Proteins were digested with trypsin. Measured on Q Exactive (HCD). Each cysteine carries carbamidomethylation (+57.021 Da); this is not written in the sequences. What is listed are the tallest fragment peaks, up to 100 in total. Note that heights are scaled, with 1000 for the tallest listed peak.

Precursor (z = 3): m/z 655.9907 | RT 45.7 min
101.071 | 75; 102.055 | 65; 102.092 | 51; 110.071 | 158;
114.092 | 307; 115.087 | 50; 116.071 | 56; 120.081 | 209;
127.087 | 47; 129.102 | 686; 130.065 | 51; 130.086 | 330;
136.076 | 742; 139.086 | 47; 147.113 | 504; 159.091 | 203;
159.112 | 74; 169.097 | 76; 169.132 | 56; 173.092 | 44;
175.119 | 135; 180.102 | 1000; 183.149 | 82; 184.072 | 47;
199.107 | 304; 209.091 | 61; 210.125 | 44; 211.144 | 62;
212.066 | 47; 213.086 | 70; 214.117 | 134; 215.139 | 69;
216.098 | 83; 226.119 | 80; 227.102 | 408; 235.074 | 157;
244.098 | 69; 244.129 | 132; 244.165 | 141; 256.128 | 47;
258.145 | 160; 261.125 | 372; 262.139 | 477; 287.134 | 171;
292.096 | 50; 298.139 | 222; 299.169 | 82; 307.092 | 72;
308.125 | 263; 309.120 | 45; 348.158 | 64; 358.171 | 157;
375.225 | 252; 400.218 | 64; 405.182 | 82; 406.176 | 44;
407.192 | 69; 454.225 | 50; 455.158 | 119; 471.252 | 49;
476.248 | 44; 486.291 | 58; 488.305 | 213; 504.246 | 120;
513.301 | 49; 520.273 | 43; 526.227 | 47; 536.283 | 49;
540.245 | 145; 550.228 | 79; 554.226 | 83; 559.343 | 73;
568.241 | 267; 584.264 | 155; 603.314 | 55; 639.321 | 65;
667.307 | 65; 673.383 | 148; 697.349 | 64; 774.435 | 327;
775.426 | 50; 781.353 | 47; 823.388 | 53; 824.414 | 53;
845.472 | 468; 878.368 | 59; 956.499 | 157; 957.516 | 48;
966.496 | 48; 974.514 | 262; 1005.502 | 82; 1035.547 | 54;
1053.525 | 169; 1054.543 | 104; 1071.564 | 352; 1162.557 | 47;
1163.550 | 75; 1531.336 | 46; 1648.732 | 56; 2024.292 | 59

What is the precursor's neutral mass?
1964.950 Da, obtained as 3 × (m/z − 1.00728).

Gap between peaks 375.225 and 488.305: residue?
The step is 113.080; leucine or isoleucine (L/I) has residue mass 113.084 and matches it.

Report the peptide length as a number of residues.
Peptide length = 18 residues.

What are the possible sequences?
{"IM(ox)SGYVNNPEATNALIDK": "almost certain"}

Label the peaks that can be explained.
102.055: imm E | 129.102: y1-H2O+ | 130.086: y1-NH3+ | 136.076: imm Y | 147.113: y1+ | 244.129: y2-H2O+ | 261.125: b2+ | 262.139: y2+ | 287.134: ATN internal | 292.096: M(ox)SG internal | 298.139: PEA internal | 299.169: NAL internal | 308.125: SGY internal | 348.158: b3+ | 358.171: ATNA internal | 375.225: y3+ | 400.218: TNAL internal | 405.182: b4+ | 407.192: SGYV internal | 455.158: M(ox)SGY internal | 488.305: y4+ | 504.246: b5-CH4SO+ | 536.283: y10++ | 540.245: a5+ | 550.228: b5-H2O+ | 559.343: y5+ | 568.241: b5+ | 584.264: PEATNA internal | 603.314: b6-CH4SO+ | 667.307: b6+ | 673.383: y6+ | 774.435: y7+ | 781.353: b7+ | 845.472: y8+ | 878.368: b8-NH3+ | 956.499: y9-H2O+ | 974.514: y9+ | 1054.543: y10-NH3+ | 1071.564: y10+